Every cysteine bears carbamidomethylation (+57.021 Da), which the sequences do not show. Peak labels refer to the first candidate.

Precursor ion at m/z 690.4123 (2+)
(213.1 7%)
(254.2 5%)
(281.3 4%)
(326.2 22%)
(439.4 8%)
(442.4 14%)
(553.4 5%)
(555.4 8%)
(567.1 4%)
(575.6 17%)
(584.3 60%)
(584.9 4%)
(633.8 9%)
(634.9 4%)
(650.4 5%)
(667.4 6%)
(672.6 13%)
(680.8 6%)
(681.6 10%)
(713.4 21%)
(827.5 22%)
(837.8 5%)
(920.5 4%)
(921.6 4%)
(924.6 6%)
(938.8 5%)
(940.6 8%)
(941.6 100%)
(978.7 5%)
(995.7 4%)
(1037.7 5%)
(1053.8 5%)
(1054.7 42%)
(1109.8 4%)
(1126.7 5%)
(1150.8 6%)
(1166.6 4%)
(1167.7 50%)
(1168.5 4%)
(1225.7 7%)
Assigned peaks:
- 254.2: y2
- 442.4: y4
- 555.4: y5
- 713.4: y7
- 827.5: y8
- 941.6: y9
- 1054.7: y10
- 1167.7: y11
- 584.3: y11(2+)
- 633.8: y12(2+)
- 213.1: b2
- 326.2: b3
- 439.4: b4
- 553.4: b5
- 667.4: b6
- 995.7: b10
- 1126.7: b11
- 1225.7: b12
- 924.6: y9-NH3
- 1037.7: y10-NH3
- 1150.8: y11-NH3
- 575.6: y11-H2O(2+)
- 650.4: b6-NH3
- 920.5: b9-H2O
- 921.6: b9-NH3
- 978.7: b10-NH3
- 1109.8: b11-NH3
- 681.6: parent-H2O(2+)
Plausible peptides: {"IVLINNGTLGMVK(+8.01)": "99%"}
Matched intensity: 87%; Backbone bonds with an ion: 11 of 12; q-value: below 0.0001; Protein: Acetolactate synthase (ilvB, A0A0H3K9N7); Protein positions: 493-505; Neutral mass: 1378.810 Da; Order not shown by the fragments: G7-T8

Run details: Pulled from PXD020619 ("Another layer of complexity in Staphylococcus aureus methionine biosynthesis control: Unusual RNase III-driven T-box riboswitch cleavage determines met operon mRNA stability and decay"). Sample: Staphylococcus aureus subsp. aureus str. Newman. Recorded for this sample: strain: Newman; material: cells; medium: chemically defined medium without methionine; treatment: methionine addition after methionine deprivation; dose: 10 mM methionine. Proteins were subjected to digestion with trypsin. Low-resolution MS/MS; allow 0.5 m/z on fragment masses.